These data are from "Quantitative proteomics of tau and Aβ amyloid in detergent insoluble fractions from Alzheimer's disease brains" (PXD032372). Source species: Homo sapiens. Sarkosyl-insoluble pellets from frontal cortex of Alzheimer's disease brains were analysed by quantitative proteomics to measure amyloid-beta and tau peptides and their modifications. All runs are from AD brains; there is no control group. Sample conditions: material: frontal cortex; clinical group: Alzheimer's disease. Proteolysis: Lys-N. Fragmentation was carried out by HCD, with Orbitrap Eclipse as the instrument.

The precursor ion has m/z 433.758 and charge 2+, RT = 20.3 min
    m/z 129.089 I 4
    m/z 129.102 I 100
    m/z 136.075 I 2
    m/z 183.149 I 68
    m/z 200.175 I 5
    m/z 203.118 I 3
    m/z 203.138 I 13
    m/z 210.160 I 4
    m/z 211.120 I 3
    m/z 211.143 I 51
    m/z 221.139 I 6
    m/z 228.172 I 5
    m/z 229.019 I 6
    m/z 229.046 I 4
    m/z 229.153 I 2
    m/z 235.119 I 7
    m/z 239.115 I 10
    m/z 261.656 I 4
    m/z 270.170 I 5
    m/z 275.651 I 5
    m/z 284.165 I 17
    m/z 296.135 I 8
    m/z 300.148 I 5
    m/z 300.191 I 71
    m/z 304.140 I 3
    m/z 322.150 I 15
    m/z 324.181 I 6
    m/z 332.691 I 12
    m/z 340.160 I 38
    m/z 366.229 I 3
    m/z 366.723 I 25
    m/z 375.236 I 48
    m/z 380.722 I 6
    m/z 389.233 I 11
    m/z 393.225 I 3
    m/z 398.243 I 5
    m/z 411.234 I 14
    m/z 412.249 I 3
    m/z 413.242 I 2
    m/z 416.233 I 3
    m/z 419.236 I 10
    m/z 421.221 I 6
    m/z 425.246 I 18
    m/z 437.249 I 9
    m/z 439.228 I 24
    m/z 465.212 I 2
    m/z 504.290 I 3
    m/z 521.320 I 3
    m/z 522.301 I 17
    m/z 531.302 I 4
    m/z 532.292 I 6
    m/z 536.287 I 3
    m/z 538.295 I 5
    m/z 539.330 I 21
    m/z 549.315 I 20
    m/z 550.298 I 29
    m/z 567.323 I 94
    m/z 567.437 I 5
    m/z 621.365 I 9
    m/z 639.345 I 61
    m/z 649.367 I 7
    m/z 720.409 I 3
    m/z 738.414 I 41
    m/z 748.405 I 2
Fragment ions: 203.14 is y2, 300.19 is y3, 437.25 is y4, 538.30 is y5, 639.35 is y6, 738.41 is y7, 228.17 is b2, 567.32 is b5, 284.17 is b5^2, 332.69 is b6^2, 389.23 is b7^2, 419.24 is y4-H2O, 210.16 is b2-H2O, 211.14 is b2-NH3, 413.24 is b4-NH3, 549.32 is b5-H2O, 550.30 is b5-NH3, 275.65 is b5-NH3^2, 324.18 is b6-NH3^2, 380.72 is b7-NH3^2, 200.18 is a2, 539.33 is a5, 425.25 is parent-NH3^2, 211.12 is int. TH-CO, 235.12 is int. HP, 239.12 is int. TH, 322.15 is int. TTH-H2O, 340.16 is int. TTH, 439.23 is int. VTTH
Peptide matches:
#1 KVTTHPLA	almost certain
Mods: none
Formula: C39H67N11O11
Cleavages seen: 7 of 7
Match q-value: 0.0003
Protein: Parkinson disease protein 7 (PARK7, Q99497)
Protein's organism: Homo sapiens
Stretches of unproven order: none